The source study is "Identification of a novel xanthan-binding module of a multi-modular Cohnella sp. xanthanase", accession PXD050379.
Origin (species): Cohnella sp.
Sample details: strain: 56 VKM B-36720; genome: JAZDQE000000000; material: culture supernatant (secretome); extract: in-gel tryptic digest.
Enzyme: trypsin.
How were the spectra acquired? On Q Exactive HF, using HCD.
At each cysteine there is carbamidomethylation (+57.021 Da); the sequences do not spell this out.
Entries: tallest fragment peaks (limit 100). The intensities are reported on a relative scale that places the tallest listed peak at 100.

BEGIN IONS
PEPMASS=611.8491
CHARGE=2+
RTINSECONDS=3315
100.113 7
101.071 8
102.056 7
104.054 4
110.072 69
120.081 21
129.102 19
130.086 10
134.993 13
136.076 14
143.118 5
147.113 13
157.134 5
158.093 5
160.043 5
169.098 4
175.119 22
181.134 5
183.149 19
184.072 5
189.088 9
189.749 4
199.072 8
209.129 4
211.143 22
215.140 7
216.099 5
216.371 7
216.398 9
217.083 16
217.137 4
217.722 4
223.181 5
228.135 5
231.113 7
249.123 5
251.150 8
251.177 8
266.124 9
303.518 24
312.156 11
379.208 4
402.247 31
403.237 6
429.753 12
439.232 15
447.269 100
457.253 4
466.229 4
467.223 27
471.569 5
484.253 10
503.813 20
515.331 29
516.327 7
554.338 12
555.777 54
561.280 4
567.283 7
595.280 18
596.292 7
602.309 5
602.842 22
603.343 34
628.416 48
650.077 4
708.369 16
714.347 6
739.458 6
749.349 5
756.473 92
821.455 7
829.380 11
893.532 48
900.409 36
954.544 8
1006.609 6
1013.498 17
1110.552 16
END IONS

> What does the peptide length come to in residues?
Its length is 11 residues.

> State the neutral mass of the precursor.
1221.684 Da, which is the difference m/z − 1.00728 multiplied by 2.

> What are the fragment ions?
y1 at 175.12 | y4 at 402.25 | y5 at 515.33 | y6 at 628.42 | y7 at 756.47 | y8 at 893.53 | y8++ at 447.27 | y9 at 1006.61 | y9++ at 503.81 | y10++ at 554.34 | b2 at 217.08 | b4 at 467.22 | b5 at 595.28 | b6 at 708.37 | b7 at 821.46 | y1-NH3 at 158.09 | b2-H2O at 199.07 | b3-H2O at 312.16 | a2 at 189.09 | a4 at 439.23 | precursor-H2O++ at 602.84 | precursor-NH3++ at 603.34 | TL internal at 215.14 | LGG internal at 228.14 | LH internal at 251.15 | HQ internal at 266.12 | LHQ internal at 379.21 | Imm-Q at 101.07 | Imm-H at 110.07

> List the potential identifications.
DTLHQLLGGLR
Reliability: secure, 99%

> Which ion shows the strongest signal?
The signal at m/z 447.269 is annotated y8++: the last 8 residues (HQLLGGLR), charge 2+.

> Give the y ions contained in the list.
y1, y4, y5, y6, y7, y8, y9 and y10.